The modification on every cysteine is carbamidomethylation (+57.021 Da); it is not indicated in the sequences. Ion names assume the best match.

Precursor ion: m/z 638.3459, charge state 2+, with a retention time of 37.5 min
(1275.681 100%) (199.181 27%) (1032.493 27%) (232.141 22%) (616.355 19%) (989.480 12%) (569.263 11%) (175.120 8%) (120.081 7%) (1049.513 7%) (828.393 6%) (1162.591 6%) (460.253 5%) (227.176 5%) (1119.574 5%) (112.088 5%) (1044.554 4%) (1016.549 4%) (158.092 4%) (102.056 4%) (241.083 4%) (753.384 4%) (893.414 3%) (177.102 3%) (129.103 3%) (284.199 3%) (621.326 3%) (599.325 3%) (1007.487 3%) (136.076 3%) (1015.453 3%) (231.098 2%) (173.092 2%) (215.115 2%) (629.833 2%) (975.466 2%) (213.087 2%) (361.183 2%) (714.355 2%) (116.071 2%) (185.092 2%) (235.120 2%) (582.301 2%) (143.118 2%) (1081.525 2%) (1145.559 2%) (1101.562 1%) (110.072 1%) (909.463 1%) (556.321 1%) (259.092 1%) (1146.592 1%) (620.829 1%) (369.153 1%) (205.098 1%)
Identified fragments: 1275.681 (precursor), 199.181 (a2), 1032.493 (y9-NH3), 232.141 (y2), 616.355 (y5), 175.120 (y1), 120.081 (imm. F), 1049.513 (y9), 828.393 (y7-NH3), 1162.591 (y10), 460.253 (y4), 227.176 (b2), 112.088 (imm. R-NH3), 1044.554 (b9), 1016.549 (a9), 158.092 (y1-NH3), 102.056 (imm. E), 177.102 (GF-CO internal), 284.199 (b3), 599.325 (y5-NH3), 215.115 (y2-NH3), 629.833 (precursor-NH3(2+)), 975.466 (y8-NH3), 361.183 (y3), 714.355 (y6-NH3), 1145.559 (y10-NH3), 1101.562 (b10), 205.098 (GF internal)
Match: LIGFNDRVEGR
Est. probability: 99%
PTMs: none
Error: +3.2 ppm
Explained intensity: 79%
Backbone bonds with an ion: 8 of 10
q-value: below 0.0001
Measured neutral mass: 1274.677 Da

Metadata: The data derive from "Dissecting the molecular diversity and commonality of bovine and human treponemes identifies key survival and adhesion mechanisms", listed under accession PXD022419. Conditions of this sample: material: cell pellet. Protease: trypsin. Instrument for these spectra: Q Exactive.